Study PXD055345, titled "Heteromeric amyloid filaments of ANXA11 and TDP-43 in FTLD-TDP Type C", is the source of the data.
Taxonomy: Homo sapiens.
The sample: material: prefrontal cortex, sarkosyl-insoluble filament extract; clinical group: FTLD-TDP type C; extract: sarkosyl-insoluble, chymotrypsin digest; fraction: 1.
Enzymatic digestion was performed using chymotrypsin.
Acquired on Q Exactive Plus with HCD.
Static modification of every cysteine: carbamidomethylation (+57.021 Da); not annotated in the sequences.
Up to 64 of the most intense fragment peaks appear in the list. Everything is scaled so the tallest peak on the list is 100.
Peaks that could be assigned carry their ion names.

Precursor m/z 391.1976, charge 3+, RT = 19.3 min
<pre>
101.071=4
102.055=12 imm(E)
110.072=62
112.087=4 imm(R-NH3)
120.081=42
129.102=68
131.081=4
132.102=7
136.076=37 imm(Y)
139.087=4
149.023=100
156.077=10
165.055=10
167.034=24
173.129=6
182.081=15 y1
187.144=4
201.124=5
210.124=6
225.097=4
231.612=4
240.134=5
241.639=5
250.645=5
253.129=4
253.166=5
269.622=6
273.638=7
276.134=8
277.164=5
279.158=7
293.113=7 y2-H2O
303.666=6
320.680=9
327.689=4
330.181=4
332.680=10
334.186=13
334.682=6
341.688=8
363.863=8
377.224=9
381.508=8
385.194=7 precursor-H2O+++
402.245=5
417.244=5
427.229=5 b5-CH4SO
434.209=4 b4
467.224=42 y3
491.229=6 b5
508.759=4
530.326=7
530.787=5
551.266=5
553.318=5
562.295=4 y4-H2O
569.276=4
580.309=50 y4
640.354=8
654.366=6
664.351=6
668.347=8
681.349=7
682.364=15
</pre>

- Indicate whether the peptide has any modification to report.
  Yes, the peptide is modified: oxidation on M1.

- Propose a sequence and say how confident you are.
  - M[Oxidation]KASGTLREY (0.99)

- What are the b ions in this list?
  b4 and b5.